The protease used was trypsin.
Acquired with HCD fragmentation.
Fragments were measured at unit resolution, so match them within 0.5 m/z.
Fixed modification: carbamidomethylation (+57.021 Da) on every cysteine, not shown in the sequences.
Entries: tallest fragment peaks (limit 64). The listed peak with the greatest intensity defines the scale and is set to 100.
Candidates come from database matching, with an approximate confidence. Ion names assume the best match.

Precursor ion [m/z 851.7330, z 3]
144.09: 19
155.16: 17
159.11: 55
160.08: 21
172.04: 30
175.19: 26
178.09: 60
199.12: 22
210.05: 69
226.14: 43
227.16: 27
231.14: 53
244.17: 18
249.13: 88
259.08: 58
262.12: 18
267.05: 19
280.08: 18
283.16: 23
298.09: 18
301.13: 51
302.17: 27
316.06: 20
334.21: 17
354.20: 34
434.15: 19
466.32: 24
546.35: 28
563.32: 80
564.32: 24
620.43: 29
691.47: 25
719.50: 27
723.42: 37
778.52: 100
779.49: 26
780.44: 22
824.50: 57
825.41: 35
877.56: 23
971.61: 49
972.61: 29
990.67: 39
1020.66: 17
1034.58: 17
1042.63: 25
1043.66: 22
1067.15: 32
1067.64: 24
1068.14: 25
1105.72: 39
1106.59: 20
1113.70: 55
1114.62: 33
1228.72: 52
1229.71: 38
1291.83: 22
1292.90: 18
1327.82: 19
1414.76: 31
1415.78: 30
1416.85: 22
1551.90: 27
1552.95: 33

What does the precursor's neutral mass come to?
2552.177 Da, found by subtracting 1.00728 from the m/z and multiplying the difference by 3.

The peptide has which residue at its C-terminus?
That is arginine (R).

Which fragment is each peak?
175.19 = y1, 244.17 = y2-H2O, 249.13 = a2, 262.12 = y2, 334.21 = b3, 466.32 = y4, 546.35 = y5-NH3, 563.32 = y5, 564.32 = y5 isotope, 723.42 = y6, 824.50 = y7, 825.41 = y7 isotope, 971.61 = y8, 972.61 = y8 isotope, 1042.63 = y9, 1067.15 = y20++, 1113.70 = y10, 1114.62 = y10 isotope, 1228.72 = y11, 1229.71 = y11 isotope, 1327.82 = y12, 1414.76 = y13, 1415.78 = y13 isotope, 1551.90 = y14

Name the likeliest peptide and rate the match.
1. EFGSPQGVSLHSVDAAFTCPGFSR | very strong

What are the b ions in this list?
b3.

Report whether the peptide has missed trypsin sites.
No missed sites.